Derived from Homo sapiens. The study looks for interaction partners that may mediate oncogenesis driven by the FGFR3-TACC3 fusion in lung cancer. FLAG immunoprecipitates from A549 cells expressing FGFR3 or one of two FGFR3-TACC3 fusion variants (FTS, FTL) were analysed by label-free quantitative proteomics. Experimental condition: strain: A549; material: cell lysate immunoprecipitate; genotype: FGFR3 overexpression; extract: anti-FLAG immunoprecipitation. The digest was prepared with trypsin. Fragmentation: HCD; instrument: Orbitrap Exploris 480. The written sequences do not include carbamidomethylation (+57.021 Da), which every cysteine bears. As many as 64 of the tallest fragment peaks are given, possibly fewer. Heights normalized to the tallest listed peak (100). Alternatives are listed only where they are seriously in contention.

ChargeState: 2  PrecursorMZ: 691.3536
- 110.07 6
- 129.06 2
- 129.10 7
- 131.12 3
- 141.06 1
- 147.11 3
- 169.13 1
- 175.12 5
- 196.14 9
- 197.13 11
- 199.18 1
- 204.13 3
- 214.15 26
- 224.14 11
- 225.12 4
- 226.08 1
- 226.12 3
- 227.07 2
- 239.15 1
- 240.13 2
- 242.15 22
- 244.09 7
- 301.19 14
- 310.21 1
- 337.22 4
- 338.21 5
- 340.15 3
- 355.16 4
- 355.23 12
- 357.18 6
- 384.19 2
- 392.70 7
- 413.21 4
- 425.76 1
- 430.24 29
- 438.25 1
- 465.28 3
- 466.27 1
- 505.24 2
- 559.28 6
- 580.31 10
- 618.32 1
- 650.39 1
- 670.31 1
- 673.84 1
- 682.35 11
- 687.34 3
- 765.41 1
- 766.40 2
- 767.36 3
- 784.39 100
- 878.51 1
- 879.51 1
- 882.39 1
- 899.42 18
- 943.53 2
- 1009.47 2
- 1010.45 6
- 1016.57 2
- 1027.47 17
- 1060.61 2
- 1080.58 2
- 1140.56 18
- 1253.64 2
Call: QLLQDPQEPSAR
ID confidence: 0.99
Alternative assignments: -
PTMs: none
Elemental formula: C58H96N18O21
Protein: rRNA methyltransferase 1, mitochondrial (MRM1, Q6IN84)
Residues: 318-329
Species: Homo sapiens
Order not fixed by the main ion series: P9-A11
Peak identities:
* 175.12 = y1
* 214.15 = a2
* 224.14 = b2-H2O
* 225.12 = b2-NH3
* 226.12 = internal PQ
* 242.15 = b2
* 244.09 = internal QD
* 337.22 = b3-H2O
* 338.21 = b3-NH3
* 355.16 = internal PQE
* 355.23 = b3
* 357.18 = internal LQD
* 384.19 = y7-NH3^2
* 392.70 = y7^2
* 413.21 = y4-NH3
* 430.24 = y4
* 466.27 = b4-NH3
* 505.24 = y9-H2O^2
* 559.28 = y5
* 580.31 = b5-H2O
* 618.32 = y11-H2O^2
* 670.31 = y6-NH3
* 682.35 = p-H2O^2
* 687.34 = y6
* 767.36 = y7-NH3
* 784.39 = y7
* 882.39 = y8-NH3
* 899.42 = y8
* 1009.47 = y9-H2O
* 1010.45 = y9-NH3
* 1027.47 = y9
* 1140.56 = y10
* 1253.64 = y11